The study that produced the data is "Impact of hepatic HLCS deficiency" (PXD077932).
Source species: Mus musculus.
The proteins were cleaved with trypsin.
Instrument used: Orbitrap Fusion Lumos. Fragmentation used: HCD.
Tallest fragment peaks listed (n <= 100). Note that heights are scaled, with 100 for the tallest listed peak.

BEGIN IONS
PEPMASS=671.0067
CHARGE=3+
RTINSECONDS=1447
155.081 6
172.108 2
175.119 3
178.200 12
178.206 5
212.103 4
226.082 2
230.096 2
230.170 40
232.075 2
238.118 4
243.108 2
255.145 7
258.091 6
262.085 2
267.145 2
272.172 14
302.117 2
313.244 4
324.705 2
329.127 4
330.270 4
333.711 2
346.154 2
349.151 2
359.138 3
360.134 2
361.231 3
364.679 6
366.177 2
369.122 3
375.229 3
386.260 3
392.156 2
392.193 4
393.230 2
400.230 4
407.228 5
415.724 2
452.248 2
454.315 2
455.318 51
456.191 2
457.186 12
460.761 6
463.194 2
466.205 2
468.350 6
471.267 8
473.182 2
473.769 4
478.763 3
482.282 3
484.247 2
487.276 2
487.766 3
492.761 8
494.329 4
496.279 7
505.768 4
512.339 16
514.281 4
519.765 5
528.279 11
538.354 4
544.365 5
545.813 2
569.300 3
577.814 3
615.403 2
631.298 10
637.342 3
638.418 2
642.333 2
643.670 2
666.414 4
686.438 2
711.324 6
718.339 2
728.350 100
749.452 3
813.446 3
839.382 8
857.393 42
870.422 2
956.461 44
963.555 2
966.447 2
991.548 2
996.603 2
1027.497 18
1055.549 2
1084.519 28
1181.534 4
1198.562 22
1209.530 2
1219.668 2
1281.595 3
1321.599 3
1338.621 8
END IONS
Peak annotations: 728.35 -> y(6), 455.32 -> b(2), 956.46 -> y(8), 857.39 -> y(7), 230.17 -> tag ion, 1084.52 -> y(10), 1198.56 -> y(11), 1027.50 -> y(9), 512.34 -> b(3), 272.17 -> y(2), 457.19 -> internal PC(+57.02)AQ, 528.28 -> b(9)²⁺, 631.30 -> y(5), 471.27 -> y(4), 492.76 -> b(8)²⁺, 839.38 -> y(7)-H2O, 1338.62 -> y(13)-CH4SO, 255.15 -> y(2)-NH3, 364.68 -> y(6)²⁺, 711.32 -> y(6)-NH3, 258.09 -> internal PC(+57.02), 155.08 -> internal PG, 519.77 -> b(9)-NH3²⁺, 407.23 -> b(6)²⁺, 1181.53 -> y(11)-NH3, 494.33 -> b(3)-H2O, 330.27 -> a(1), 212.10 -> internal GPG, 329.13 -> internal PC(+57.02)A, 666.41 -> b(5), 400.23 -> y(3), 749.45 -> b(6)-CH4SO, 569.30 -> b(10)-NH3²⁺, 175.12 -> y(1), 577.81 -> b(10)²⁺, 1281.60 -> y(12)-CH4SO, 813.45 -> b(6), 359.14 -> internal GPGM(+15.99), 1055.55 -> b(9), 642.33 -> b(11)²⁺, 230.10 -> internal PC(+57.02)-CO, 991.55 -> b(9)-CH4SO, 456.19 -> internal PGPGM(+15.99), 333.71 -> b(5)²⁺, 484.25 -> b(8)-NH3²⁺, 324.71 -> b(5)-H2O²⁺, 302.12 -> internal PGM(+15.99), 243.11 -> internal NGA, 1219.67 -> b(11)-CH4SO, 638.42 -> a(5), 473.18 -> internal PGM(+15.99)NG, 262.09 -> internal M(+15.99)N, 232.08 -> internal C(+57.02)A, 870.42 -> b(15)²⁺, 360.13 -> internal C(+57.02)AQ
Match: K(+229.16)PGPGM(+15.99)NGAVEPC(+57.02)AQPR, 0.98
Mods: a TMT 6/10/11-plex tag on K1, oxidation on M6 and carbamidomethylation on C13
Theoretical neutral mass: 2009.9978 Da
Precursor mass error: +0.2 ppm
Matched intensity: 79%
Bond coverage: 14 of 16
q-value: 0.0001
Neutral mass: 2009.998 Da
Order not fixed by the main ion series: K1-P2, P4-G5